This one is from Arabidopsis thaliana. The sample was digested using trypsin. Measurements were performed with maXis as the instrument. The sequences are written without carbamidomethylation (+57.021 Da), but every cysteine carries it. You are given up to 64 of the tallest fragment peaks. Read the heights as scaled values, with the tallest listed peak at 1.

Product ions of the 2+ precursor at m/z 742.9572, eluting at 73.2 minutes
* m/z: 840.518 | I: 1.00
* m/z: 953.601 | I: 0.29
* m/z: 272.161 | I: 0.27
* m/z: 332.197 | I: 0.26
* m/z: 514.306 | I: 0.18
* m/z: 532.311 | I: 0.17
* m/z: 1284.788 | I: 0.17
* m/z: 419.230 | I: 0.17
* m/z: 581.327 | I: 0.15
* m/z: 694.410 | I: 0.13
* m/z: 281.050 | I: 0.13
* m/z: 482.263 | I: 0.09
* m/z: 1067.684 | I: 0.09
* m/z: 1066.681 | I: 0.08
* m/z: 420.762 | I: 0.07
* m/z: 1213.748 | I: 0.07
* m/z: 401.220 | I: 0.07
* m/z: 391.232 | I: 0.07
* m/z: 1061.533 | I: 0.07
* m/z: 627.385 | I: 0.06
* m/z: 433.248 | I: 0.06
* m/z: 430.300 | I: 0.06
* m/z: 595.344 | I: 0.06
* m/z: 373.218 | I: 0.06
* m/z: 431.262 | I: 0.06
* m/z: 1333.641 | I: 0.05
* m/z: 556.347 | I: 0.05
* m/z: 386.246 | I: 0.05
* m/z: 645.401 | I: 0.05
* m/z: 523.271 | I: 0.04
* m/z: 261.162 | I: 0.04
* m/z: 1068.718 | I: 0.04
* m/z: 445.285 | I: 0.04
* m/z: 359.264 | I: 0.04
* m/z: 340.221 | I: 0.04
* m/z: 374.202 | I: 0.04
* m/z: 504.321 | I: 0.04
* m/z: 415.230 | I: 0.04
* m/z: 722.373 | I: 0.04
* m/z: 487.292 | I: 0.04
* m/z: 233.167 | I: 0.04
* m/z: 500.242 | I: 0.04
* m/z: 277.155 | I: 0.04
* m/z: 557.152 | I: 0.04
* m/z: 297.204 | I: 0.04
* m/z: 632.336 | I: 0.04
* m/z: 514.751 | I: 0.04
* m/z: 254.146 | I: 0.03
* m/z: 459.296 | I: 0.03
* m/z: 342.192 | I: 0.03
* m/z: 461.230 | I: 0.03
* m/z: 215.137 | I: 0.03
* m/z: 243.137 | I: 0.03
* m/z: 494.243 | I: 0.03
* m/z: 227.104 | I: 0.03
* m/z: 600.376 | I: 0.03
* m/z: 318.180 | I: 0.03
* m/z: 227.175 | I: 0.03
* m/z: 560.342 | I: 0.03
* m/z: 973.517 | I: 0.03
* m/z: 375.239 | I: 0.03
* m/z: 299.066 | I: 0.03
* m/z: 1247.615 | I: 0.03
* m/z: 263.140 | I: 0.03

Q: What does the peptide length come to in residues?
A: A total of 14 residues.

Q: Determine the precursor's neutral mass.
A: 1483.900 Da, calculated as (m/z − 1.00728) × 2.

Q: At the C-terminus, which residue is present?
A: Lysine (K)

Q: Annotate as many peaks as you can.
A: 227.175 [internal-LL] | 254.146 [b3-18] | 272.161 [b3] | 318.180 [internal-VAF] | 332.197 [internal-AFL] | 359.264 [y3] | 391.232 [a4] | 401.220 [b4-18] | 419.230 [b4] | 420.762 [y8^2+] | 430.300 [y4] | 431.262 [internal-VAFL] | 482.263 [internal-PAIEA] | 514.306 [b5-18] | 532.311 [b5] | 581.327 [internal-PAIEAV] | 627.385 [b6-18] | 645.401 [b6] | 840.518 [y8] | 953.601 [y9] | 1066.681 [y10] | 1067.684 [y10 iso1] | 1213.748 [y11] | 1284.788 [y12]

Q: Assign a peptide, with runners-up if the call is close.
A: TVAFLLPAIEAVIK [99%]